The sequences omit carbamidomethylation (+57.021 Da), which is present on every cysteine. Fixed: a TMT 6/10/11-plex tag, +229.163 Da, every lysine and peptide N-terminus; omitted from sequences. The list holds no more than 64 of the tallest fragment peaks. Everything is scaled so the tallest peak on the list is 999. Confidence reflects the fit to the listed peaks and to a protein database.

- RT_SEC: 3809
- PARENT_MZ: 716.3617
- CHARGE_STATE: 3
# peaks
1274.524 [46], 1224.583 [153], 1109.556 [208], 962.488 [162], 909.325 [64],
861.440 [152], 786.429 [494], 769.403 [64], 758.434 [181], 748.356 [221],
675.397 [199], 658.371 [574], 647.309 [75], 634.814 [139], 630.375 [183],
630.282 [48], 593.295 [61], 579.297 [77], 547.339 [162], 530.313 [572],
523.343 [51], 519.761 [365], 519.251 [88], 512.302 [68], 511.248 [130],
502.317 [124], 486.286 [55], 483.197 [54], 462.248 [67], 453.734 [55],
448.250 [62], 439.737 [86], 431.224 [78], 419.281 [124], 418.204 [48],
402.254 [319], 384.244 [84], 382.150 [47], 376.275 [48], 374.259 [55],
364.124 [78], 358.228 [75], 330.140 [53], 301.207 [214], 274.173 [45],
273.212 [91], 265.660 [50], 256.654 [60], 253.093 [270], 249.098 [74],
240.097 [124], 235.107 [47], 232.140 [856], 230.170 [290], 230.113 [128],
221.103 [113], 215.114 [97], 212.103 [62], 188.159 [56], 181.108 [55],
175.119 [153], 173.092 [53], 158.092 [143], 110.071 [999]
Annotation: 175.119 -> y1, 232.140 -> y2, 418.204 -> y4, 519.251 -> y5, 647.309 -> y6, 748.356 -> y7, 861.440 -> y8, 431.224 -> y8^2, 962.488 -> y9, 1109.556 -> y10, 1224.583 -> y11, 301.207 -> b1, 402.254 -> b2, 530.313 -> b3, 658.371 -> b4, 786.429 -> b5, 462.248 -> b6^2, 519.761 -> b7^2, 593.295 -> b8^2, 158.092 -> y1-NH3, 215.114 -> y2-NH3, 330.140 -> y3-NH3, 630.282 -> y6-NH3, 384.244 -> b2-H2O, 512.302 -> b3-H2O, 769.403 -> b5-NH3, 453.734 -> b6-NH3^2, 511.248 -> b7-NH3^2, 634.814 -> b9-H2O^2, 273.212 -> a1, 374.259 -> a2, 502.317 -> a3, 630.375 -> a4, 758.434 -> a5, 173.092 -> int. TA, 212.103 -> int. TQ-H2O, 230.113 -> int. TQ, 253.093 -> int. HD, 110.071 -> imm(H), 230.170 -> intact tag
Leading candidate: ATQQQHDFTLTQTADGR
Confidence: near certain, 99%
Monoisotopic mass: 2146.0606 Da
Matched intensity: 82%
Bonds covered: 15 of 16
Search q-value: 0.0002
Taxon: Homo sapiens
Precursor neutral mass: 2146.063 Da
Order taken from the database: A14-D15

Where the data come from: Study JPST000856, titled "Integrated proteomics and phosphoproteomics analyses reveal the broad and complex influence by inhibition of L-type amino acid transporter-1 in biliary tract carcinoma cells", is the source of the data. Biological source: Homo sapiens. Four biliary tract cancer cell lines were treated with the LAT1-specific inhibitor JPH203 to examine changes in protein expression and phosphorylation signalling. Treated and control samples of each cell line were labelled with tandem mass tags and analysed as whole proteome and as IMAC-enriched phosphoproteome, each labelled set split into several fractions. Peptides were produced with trypsin as the protease. Run on Q Exactive.